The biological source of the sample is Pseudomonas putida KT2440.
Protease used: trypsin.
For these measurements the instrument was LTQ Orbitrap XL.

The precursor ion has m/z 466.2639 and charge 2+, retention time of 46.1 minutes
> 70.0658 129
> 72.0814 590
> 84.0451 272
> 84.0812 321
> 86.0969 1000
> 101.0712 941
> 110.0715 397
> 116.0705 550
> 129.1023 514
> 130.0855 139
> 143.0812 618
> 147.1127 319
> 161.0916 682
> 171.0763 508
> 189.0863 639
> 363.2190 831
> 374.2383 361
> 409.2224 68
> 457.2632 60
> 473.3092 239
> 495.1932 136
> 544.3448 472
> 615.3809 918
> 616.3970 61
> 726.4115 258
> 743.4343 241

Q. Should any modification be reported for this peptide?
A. Nope.

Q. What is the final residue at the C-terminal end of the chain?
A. Lysine, K.

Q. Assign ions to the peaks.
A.
m/z 147.1127: y1 +K
m/z 374.2383: y3 +NL
m/z 473.3092: y4 +V
m/z 544.3448: y5 +A
m/z 615.3809: y6 +A
m/z 743.4343: y7 +Q
m/z 189.0863: b2 +ST
m/z 129.1023: y1-18
m/z 130.0855: y1-17
m/z 726.4115: y7-17
m/z 171.0763: b2-18
m/z 161.0916: a2
m/z 457.2632: p-18^2
m/z 143.0812: internal AA
m/z 72.0814: imm(V)
m/z 84.0451: imm(Q-17)
m/z 84.0812: imm(K-17)
m/z 86.0969: imm(L/I)
m/z 101.0712: imm(Q)

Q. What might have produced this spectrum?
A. STQAAVNLK (prob. 99%)

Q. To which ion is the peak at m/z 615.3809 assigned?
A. The annotation at m/z 615.3809 is y6, which stands for the last 6 residues (AAVNLK), charge 1+.

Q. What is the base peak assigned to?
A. Peak at m/z 86.0969, assigned imm(L/I): the immonium ion of leucine or isoleucine.